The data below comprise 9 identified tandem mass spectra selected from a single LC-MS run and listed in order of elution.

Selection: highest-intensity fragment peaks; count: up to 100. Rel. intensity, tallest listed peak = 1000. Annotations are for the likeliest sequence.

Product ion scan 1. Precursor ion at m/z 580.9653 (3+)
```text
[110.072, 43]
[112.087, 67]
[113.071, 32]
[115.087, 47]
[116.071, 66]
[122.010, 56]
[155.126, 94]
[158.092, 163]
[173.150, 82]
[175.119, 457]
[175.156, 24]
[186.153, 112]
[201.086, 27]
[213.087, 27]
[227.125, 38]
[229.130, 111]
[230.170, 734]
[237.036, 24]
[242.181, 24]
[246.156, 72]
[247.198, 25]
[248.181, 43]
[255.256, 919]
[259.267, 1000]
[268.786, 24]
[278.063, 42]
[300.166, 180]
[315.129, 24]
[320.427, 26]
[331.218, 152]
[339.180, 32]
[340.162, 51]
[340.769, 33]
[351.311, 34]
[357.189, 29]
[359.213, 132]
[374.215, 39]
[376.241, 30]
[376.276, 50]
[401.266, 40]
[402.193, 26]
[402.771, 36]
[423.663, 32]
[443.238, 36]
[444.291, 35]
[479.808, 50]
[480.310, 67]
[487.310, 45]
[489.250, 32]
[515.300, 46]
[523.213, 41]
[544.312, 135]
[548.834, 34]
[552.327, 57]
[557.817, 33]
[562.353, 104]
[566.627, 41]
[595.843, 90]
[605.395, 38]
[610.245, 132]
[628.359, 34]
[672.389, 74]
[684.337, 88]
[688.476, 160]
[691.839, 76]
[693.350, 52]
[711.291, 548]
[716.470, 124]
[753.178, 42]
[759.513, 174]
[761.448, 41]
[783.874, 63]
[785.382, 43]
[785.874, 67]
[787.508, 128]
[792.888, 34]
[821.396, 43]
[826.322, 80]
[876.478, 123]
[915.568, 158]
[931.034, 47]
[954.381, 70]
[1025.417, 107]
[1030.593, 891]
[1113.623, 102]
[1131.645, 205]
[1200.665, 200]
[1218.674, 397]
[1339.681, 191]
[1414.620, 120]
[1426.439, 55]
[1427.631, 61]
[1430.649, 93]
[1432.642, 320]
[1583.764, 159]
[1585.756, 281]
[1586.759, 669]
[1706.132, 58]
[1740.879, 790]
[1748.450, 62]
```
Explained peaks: {"175.119": "y1 +R", "246.156": "y2 +A", "374.215": "y3 +Q", "523.213": "y4 +C[+45.9877]", "610.245": "y5 +S", "711.291": "y6 +T", "826.322": "y7 +D", "954.381": "y8 +Q", "1025.417": "y9 +A", "691.839": "y10^2 +K[+229.1629]", "359.213": "b1 +[+229.1629]-E", "716.470": "b2 +K[+229.1629]", "787.508": "b3 +A", "915.568": "b4 +Q", "1030.593": "b5 +D", "1131.645": "b6 +T", "1218.674": "b7 +S", "684.337": "b8^2 +C[+45.9877]", "158.092": "y1-NH3", "229.130": "y2-NH3", "357.189": "y3-NH3", "1113.623": "b6-H2O", "557.817": "b6-NH3^2", "1200.665": "b7-H2O", "331.218": "a1", "688.476": "a2", "759.513": "a3", "1740.879": "p", "315.129": "int. AQD", "672.389": "int. K[+229.1629]AQD", "112.087": "imm(R-NH3)", "230.170": "tag ion"}
Matches:
  [+229.1629]-EK[+229.1629]AQDTSC[+45.9877]QAR | very likely
Measured neutral mass: 1739.874 Da

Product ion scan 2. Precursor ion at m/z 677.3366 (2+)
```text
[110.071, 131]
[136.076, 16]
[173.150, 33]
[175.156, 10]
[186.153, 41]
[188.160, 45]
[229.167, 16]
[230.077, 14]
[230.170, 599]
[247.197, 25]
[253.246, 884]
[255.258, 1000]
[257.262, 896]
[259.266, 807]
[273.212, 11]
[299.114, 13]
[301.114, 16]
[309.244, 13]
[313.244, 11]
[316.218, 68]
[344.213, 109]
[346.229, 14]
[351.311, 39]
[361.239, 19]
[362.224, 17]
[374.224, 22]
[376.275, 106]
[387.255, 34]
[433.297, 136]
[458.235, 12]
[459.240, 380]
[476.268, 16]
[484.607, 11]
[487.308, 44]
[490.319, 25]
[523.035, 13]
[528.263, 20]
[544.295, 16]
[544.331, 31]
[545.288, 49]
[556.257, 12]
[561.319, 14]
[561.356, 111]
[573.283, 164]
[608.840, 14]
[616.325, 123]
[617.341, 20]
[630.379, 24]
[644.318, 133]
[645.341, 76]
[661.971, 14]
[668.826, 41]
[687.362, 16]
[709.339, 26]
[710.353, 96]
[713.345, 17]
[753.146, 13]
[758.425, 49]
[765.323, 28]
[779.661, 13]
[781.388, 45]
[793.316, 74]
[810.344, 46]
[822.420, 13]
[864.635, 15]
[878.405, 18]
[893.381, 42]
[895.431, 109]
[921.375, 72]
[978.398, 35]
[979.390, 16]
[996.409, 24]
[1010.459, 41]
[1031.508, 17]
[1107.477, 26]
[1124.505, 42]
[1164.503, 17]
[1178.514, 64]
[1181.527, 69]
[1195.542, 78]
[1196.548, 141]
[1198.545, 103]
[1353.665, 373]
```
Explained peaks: {"376.275": "y1 +K[+229.1629]", "433.297": "y2 +G", "561.356": "y3 +Q", "710.353": "y4 +C[+45.9877]", "781.388": "y5 +A", "895.431": "y6 +N", "1010.459": "y7 +D", "344.213": "b1 +[+229.1629]-N", "459.240": "b2 +D", "573.283": "b3 +N", "644.318": "b4 +A", "793.316": "b5 +C[+45.9877]", "921.375": "b6 +Q", "978.398": "b7 +G", "544.331": "y3-NH3", "878.405": "y6-NH3", "556.257": "b3-NH3", "316.218": "a1", "545.288": "a3", "616.325": "a4", "765.323": "a5", "893.381": "a6", "668.826": "p-NH3^2", "1353.665": "p", "301.114": "int. DNA", "230.170": "tag ion"}
Matches:
  [+229.1629]-NDNAC[+45.9877]QGK[+229.1629] | very likely
Measured neutral mass: 1352.659 Da

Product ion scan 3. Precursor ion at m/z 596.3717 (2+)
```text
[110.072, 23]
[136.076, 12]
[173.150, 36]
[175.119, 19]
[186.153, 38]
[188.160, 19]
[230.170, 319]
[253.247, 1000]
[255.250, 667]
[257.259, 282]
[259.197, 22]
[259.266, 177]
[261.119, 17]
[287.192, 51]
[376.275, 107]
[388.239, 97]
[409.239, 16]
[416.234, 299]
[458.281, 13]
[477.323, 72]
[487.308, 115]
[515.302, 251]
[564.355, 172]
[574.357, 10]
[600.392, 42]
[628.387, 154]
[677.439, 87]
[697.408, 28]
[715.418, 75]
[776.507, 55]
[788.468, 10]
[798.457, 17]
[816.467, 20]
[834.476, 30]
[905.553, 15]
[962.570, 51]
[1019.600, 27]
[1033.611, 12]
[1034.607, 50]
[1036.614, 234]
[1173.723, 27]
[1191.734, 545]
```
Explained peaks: {"376.275": "y1 +K[TMT6plex]", "477.323": "y2 +T", "564.355": "y3 +S", "677.439": "y4 +I", "776.507": "y5 +V", "905.553": "y6 +E", "287.192": "b1 +[TMT6plex]-G", "416.234": "b2 +E", "515.302": "b3 +V", "628.387": "b4 +I", "715.418": "b5 +S", "816.467": "b6 +T", "697.408": "b5-H2O", "798.457": "b6-H2O", "259.197": "a1", "388.239": "a2", "487.308": "a3", "600.392": "a4", "788.468": "a6", "1191.734": "p", "230.170": "tag ion"}
Matches:
  [TMT6plex]-GEVISTK[TMT6plex] | near certain
Precursor mass error: +1.0 ppm
Measured neutral mass: 1190.729 Da

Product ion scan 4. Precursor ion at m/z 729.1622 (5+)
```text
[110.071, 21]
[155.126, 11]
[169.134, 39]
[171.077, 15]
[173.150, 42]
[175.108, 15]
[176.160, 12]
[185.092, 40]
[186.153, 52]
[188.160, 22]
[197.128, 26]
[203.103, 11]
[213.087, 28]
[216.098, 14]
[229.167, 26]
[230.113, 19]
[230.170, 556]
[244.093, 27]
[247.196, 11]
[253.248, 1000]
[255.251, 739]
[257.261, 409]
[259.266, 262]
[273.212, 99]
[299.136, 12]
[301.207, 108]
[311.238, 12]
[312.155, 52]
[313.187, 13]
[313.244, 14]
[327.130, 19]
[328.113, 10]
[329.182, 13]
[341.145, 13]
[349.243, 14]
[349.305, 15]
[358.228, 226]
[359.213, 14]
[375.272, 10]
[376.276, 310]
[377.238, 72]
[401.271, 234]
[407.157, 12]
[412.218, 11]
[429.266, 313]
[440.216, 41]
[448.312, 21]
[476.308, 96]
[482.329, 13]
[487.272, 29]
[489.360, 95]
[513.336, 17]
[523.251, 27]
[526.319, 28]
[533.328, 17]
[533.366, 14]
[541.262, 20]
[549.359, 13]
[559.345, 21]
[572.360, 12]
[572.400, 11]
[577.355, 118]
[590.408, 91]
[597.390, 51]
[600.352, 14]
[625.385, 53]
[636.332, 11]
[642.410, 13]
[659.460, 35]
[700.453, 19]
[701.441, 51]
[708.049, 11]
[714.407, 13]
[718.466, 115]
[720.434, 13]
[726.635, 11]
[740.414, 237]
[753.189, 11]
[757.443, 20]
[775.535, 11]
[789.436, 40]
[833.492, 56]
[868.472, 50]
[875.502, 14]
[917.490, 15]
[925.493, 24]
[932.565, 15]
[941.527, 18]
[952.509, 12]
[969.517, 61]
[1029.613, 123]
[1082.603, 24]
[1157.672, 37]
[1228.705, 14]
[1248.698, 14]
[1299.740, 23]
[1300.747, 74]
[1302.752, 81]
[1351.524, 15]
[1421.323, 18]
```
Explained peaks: {"376.276": "y1 +K[TMT6plex]", "513.336": "y2 +H", "714.407": "y4 +SN", "377.238": "b1 +[TMT6plex]-F", "476.308": "b2 +V", "577.355": "b3 +T", "789.436": "b5 +PD", "917.490": "b6 +Q", "559.345": "b3-H2O", "349.243": "a1", "448.312": "a2", "549.359": "a3", "110.071": "imm(H)", "230.170": "tag ion"}
Matches:
  [TMT6plex]-FVTPDQTTTTNTTTTNDDDK[TMT6plex]NGTSNHK[TMT6plex] | very likely
Precursor mass error: -8.6 ppm
Measured neutral mass: 3640.775 Da
Looks chimeric with: [TMT6plex]-AGAPVDQTIK[TMT6plex] (2+, m/z 729.44): b2 358.228, b3 429.266, y2 489.360, b4 526.319, y3 590.408, b5 625.385, y4 718.466, b6 740.414, y5 833.492, b7 868.472, y6 932.565, b8 969.517, y7 1029.613, b9 1082.603, y9 1157.672

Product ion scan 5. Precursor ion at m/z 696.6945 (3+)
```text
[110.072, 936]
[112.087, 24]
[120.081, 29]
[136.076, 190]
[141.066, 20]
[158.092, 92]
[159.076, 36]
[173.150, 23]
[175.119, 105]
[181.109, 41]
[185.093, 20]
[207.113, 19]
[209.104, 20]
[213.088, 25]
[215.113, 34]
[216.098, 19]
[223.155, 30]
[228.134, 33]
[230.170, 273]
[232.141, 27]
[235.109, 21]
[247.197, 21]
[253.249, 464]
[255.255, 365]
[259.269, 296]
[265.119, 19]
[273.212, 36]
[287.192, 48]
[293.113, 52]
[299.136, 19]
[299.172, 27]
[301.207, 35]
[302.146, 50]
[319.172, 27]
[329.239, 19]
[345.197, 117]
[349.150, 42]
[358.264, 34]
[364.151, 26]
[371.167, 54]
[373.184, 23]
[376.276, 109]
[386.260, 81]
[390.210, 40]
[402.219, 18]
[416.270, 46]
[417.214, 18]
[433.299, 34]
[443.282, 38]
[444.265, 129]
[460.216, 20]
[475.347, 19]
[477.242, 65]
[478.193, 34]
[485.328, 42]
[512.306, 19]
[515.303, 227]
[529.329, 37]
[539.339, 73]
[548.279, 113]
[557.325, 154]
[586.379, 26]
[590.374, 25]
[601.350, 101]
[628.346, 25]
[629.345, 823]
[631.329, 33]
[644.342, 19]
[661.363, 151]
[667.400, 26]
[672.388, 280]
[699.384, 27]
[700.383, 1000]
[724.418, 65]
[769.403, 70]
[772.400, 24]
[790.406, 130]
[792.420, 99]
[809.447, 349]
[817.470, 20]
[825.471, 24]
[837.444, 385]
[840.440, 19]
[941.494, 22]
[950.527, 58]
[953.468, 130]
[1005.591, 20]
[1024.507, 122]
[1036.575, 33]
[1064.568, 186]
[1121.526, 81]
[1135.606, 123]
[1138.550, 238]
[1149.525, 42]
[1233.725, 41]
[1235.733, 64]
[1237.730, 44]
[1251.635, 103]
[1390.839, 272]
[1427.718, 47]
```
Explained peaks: {"175.119": "y1 +R", "232.141": "y2 +G", "319.172": "y3 +S", "390.210": "y4 +A", "477.242": "y5 +S", "548.279": "y6 +A", "661.363": "y7 +I", "790.406": "y8 +E", "953.468": "y9 +Y", "1024.507": "y10 +A", "1138.550": "y11 +N", "1251.635": "y12 +I", "345.197": "b1 +[TMT6plex]-D", "444.265": "b2 +V", "515.303": "b3 +A", "629.345": "b4 +N", "700.383": "b5 +A", "837.444": "b6 +H", "950.527": "b7 +I", "1064.568": "b8 +N", "1135.606": "b9 +A", "1427.718": "b11 +YE", "158.092": "y1-NH3", "215.113": "y2-NH3", "302.146": "y3-NH3", "373.184": "y4-NH3", "460.216": "y5-NH3", "644.342": "y7-NH3", "772.400": "y8-H2O", "1121.526": "y11-NH3", "416.270": "a2", "601.350": "a4", "672.388": "a5", "809.447": "a6", "1036.575": "a8", "141.066": "int. AS-H2O", "159.076": "int. AS", "181.109": "int. AH-CO", "207.113": "int. AY-CO", "209.104": "int. AH", "216.098": "int. ASG", "228.134": "int. IN", "235.109": "int. AY", "265.119": "int. YE-CO", "293.113": "int. YE", "299.172": "int. INA", "349.150": "int. NAY", "364.151": "int. AYE", "478.193": "int. NAYE", "110.072": "imm(H)", "112.087": "imm(R-NH3)", "136.076": "imm(Y)", "230.170": "tag ion"}
Matches:
  [TMT6plex]-DVANAHINAYEIASASGR | near certain
Precursor mass error: +0.9 ppm
Measured neutral mass: 2087.062 Da

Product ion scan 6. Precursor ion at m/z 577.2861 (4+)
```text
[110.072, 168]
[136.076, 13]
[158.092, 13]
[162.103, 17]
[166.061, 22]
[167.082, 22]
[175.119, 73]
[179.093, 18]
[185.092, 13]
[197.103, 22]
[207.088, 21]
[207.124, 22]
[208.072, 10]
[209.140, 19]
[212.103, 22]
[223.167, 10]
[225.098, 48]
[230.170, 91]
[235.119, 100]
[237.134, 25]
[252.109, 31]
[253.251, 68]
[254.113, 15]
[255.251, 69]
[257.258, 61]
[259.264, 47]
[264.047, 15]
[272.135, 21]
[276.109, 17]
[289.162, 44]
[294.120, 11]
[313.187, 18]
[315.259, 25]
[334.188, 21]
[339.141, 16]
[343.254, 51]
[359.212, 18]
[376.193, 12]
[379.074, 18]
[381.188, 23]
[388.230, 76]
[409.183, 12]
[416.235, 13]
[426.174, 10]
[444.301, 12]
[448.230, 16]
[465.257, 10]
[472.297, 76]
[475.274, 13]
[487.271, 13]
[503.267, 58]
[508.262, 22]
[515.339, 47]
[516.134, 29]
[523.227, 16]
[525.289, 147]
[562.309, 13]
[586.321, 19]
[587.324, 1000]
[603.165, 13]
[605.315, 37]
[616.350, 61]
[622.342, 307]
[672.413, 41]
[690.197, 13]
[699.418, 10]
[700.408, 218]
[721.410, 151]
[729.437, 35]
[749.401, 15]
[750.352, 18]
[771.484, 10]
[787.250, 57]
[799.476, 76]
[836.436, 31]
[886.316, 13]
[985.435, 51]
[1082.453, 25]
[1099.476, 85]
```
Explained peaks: {"175.119": "y1 +R", "289.162": "y2 +N", "388.230": "y3 +V", "525.289": "y4 +H", "622.342": "y5 +P", "721.410": "y6 +V", "836.436": "y7 +D", "985.435": "y8 +C[+45.9877]", "1099.476": "y9 +N", "343.254": "b1 +[+229.1629]-L", "472.297": "b2 +E", "587.324": "b3 +D", "700.408": "b4 +I", "799.476": "b5 +V", "158.092": "y1-NH3", "272.135": "y2-NH3", "508.262": "y4-NH3", "605.315": "y5-NH3", "1082.453": "y9-NH3", "315.259": "a1", "444.301": "a2", "672.413": "a4", "771.484": "a5", "167.082": "int. PS-H2O", "185.092": "int. PS", "197.103": "int. SH-CO", "207.088": "int. SH-H2O", "207.124": "int. PH-CO", "209.140": "int. HV-CO", "225.098": "int. SH", "235.119": "int. PH", "237.134": "int. HV", "252.109": "int. HN", "264.047": "int. NC[+45.9877]", "334.188": "int. VPH", "339.141": "int. SHN", "379.074": "int. NC[+45.9877]D", "409.183": "int. PSSH", "426.174": "int. SSHN", "448.230": "int. PHVN", "516.134": "int. HNC[+45.9877]D", "523.227": "int. PSSHN", "110.072": "imm(H)", "230.170": "tag ion"}
Matches:
  [+229.1629]-LEDIVPSSHNC[+45.9877]DVPHVNR | very likely
Measured neutral mass: 2305.115 Da

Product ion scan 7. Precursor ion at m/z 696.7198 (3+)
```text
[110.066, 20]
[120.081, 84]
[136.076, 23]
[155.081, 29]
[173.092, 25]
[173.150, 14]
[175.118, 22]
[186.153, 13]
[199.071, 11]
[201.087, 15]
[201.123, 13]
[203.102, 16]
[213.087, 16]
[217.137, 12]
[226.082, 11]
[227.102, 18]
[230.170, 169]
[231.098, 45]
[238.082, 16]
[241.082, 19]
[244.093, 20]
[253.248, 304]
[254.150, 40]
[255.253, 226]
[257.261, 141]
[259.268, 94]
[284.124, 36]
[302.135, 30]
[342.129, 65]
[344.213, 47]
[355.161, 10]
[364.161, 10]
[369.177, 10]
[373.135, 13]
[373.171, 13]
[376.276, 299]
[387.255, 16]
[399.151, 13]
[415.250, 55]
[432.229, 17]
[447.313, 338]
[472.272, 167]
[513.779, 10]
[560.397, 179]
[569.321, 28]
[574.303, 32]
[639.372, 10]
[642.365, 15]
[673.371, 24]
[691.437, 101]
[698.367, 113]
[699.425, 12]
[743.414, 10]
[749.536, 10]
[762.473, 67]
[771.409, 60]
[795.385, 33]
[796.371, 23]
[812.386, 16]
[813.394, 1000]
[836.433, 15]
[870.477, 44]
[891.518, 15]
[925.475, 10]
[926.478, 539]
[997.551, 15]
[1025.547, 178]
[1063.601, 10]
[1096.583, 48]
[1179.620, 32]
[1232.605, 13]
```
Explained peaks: {"376.276": "y1 +K[TMT6plex]", "447.313": "y2 +A", "560.397": "y3 +L", "691.437": "y4 +M", "762.473": "y5 +A", "891.518": "y6 +E", "1063.601": "y8 +AT", "344.213": "b1 +[TMT6plex]-N", "415.250": "b2 +A", "472.272": "b3 +G", "569.321": "b4 +P", "698.367": "b5 +E", "813.394": "b6 +D", "926.478": "b7 +L", "1025.547": "b8 +V", "1096.583": "b9 +A", "795.385": "b6-H2O", "796.371": "b6-NH3", "1179.620": "b10-H2O", "387.255": "a2", "997.551": "a8", "155.081": "int. GP", "173.092": "int. AT", "201.087": "int. EA", "203.102": "int. TE-CO", "213.087": "int. TE-H2O", "227.102": "int. PE", "231.098": "int. TE", "284.124": "int. GPE", "302.135": "int. ATE", "342.129": "int. PED", "355.161": "int. AGPE", "373.171": "int. ATEA", "399.151": "int. GPED", "230.170": "tag ion"}
Matches:
  [TMT6plex]-NAGPEDLVATEAMLAK[TMT6plex] | near certain
Precursor mass error: +1.8 ppm
Measured neutral mass: 2087.138 Da

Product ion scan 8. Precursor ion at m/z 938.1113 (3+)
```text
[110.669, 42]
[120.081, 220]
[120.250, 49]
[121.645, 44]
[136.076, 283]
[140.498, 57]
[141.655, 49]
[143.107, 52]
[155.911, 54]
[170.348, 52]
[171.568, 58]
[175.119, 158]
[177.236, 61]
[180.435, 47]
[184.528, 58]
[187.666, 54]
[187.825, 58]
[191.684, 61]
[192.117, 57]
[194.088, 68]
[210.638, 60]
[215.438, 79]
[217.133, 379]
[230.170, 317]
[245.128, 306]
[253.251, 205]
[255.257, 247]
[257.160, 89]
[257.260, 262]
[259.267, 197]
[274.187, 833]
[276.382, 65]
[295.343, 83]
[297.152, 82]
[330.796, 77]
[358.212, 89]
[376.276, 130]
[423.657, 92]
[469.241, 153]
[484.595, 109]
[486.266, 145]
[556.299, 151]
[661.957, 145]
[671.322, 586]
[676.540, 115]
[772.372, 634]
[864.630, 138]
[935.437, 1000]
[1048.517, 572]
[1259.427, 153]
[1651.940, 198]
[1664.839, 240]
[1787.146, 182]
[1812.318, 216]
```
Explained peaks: {"175.119": "y1 +R", "274.187": "y2 +V", "486.266": "y4 +PD", "556.299": "b2 +[+229.1629]-YY", "671.322": "b3 +D", "772.372": "b4 +T", "935.437": "b5 +Y", "1048.517": "b6 +L", "257.160": "y2-NH3", "469.241": "y4-NH3", "217.133": "int. PF-CO", "245.128": "int. PF", "358.212": "int. LPF", "120.081": "imm(F)", "136.076": "imm(Y)", "230.170": "tag ion"}
Matches:
  [+229.1629]-YYDTYLPFLLEAC[+45.9877]NDETPDVR | very likely
Measured neutral mass: 2811.312 Da

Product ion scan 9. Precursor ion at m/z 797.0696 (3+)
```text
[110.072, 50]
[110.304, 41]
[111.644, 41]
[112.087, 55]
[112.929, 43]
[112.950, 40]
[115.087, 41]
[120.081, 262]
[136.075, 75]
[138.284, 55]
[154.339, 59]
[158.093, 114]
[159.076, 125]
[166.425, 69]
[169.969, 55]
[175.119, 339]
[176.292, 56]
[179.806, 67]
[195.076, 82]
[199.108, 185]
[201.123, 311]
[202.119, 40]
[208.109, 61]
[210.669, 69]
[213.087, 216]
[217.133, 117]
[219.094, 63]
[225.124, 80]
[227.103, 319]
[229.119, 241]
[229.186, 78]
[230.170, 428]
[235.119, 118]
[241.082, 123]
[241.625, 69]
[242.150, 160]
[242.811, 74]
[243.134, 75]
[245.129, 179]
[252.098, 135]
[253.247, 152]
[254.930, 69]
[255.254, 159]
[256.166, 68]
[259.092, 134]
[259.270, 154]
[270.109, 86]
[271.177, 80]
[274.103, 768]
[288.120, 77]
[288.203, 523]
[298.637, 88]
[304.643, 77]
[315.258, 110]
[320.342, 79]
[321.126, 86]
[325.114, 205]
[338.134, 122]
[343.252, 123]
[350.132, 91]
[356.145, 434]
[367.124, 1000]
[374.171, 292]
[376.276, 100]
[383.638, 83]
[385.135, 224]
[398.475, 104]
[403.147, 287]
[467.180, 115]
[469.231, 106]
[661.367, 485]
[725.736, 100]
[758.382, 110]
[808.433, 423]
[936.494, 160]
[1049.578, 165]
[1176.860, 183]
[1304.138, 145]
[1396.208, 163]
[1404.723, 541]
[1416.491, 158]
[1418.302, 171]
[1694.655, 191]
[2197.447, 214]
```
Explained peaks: {"175.119": "y1 +R", "288.203": "y2 +L", "661.367": "y5 +PFE", "808.433": "y6 +F", "936.494": "y7 +Q", "1049.578": "y8 +L", "1404.723": "y11 +PEE", "288.120": "b3 +[Acetyl]-STG", "403.147": "b4 +D", "158.093": "y1-NH3", "271.177": "y2-NH3", "758.382": "y12-NH3^2", "213.087": "b2-H2O", "270.109": "b3-H2O", "385.135": "b4-H2O", "274.103": "int. TGD", "338.134": "int. PEE-H2O", "356.145": "int. PEE", "374.171": "int. PFE", "469.231": "int. PEEL", "112.087": "imm(R-NH3)", "120.081": "imm(F)"}
Matches:
  [Acetyl]-STGDLLDIQPEELQFPFELR | very likely
Precursor mass error: +0.9 ppm
Measured neutral mass: 2388.187 Da

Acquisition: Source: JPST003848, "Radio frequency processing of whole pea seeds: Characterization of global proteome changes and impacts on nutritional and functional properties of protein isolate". Sampled organism(s): Lathyrus oleraceus subsp. oleraceus. Conditions of this sample: material: seed protein isolate. Digestion of the proteins employed trypsin. For these measurements the instrument was Q Exactive.